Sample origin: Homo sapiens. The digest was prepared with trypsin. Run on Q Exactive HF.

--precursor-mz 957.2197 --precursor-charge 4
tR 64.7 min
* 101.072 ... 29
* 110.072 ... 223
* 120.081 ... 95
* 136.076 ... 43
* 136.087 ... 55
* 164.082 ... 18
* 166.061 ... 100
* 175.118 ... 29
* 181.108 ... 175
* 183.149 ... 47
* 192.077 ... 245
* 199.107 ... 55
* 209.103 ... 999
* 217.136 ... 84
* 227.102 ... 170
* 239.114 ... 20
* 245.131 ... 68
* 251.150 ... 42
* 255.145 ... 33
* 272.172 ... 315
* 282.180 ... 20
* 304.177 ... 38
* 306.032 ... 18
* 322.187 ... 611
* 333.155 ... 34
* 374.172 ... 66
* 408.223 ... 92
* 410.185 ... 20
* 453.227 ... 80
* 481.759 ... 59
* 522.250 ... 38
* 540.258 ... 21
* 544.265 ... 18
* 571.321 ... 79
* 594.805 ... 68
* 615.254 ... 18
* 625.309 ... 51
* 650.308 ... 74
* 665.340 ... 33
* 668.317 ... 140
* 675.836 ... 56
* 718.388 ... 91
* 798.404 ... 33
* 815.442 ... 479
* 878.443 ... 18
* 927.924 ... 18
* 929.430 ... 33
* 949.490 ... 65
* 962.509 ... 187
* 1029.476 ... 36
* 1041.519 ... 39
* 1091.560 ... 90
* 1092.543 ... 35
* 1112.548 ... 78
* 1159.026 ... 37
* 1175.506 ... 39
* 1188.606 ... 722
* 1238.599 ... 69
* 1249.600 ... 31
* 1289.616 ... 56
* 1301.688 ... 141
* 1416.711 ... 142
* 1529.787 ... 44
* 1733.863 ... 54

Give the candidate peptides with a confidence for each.
AHLMSQPLAYHTPDC(+57.02)NKQGFIDLPEFPFGLEPR
Confidence: 99%

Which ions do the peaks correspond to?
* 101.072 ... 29 [immonium Q]
* 110.072 ... 223 [immonium H]
* 120.081 ... 95 [immonium F]
* 136.076 ... 43 [immonium Y]
* 136.087 ... 55 [unassigned]
* 164.082 ... 18 [unassigned]
* 166.061 ... 100 [unassigned]
* 175.118 ... 29 [y1]
* 181.108 ... 175 [a2]
* 183.149 ... 47 [unassigned]
* 192.077 ... 245 [unassigned]
* 199.107 ... 55 [int. TP]
* 209.103 ... 999 [b2]
* 217.136 ... 84 [int. LM-CO]
* 227.102 ... 170 [int. PE]
* 239.114 ... 20 [int. HT]
* 245.131 ... 68 [int. LM]
* 251.150 ... 42 [int. HL]
* 255.145 ... 33 [y2-NH3]
* 272.172 ... 315 [y2]
* 282.180 ... 20 [int. PLA]
* 304.177 ... 38 [b3-H2O]
* 306.032 ... 18 [unassigned]
* 322.187 ... 611 [b3]
* 333.155 ... 34 [int. QGF]
* 374.172 ... 66 [int. PEF]
* 408.223 ... 92 [y7²⁺]
* 410.185 ... 20 [unassigned]
* 453.227 ... 80 [b4]
* 481.759 ... 59 [y8²⁺]
* 522.250 ... 38 [b5-H2O]
* 540.258 ... 21 [b5]
* 544.265 ... 18 [unassigned]
* 571.321 ... 79 [y5]
* 594.805 ... 68 [y10²⁺]
* 615.254 ... 18 [int. PDC(+57.02)NK]
* 625.309 ... 51 [b11²⁺]
* 650.308 ... 74 [b6-H2O]
* 665.340 ... 33 [unassigned]
* 668.317 ... 140 [b6]
* 675.836 ... 56 [b12²⁺]
* 718.388 ... 91 [y6]
* 798.404 ... 33 [y7-NH3]
* 815.442 ... 479 [y7]
* 878.443 ... 18 [b8]
* 927.924 ... 18 [unassigned]
* 929.430 ... 33 [unassigned]
* 949.490 ... 65 [b9]
* 962.509 ... 187 [y8]
* 1029.476 ... 36 [unassigned]
* 1041.519 ... 39 [unassigned]
* 1091.560 ... 90 [y9]
* 1092.543 ... 35 [unassigned]
* 1112.548 ... 78 [b10]
* 1159.026 ... 37 [unassigned]
* 1175.506 ... 39 [unassigned]
* 1188.606 ... 722 [y10]
* 1238.599 ... 69 [y21²⁺]
* 1249.600 ... 31 [b11]
* 1289.616 ... 56 [unassigned]
* 1301.688 ... 141 [y11]
* 1416.711 ... 142 [y12]
* 1529.787 ... 44 [y13]
* 1733.863 ... 54 [y15]

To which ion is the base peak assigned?
The signal at m/z 209.103 corresponds to b2, namely the first 2 residues (AH), charge 1+.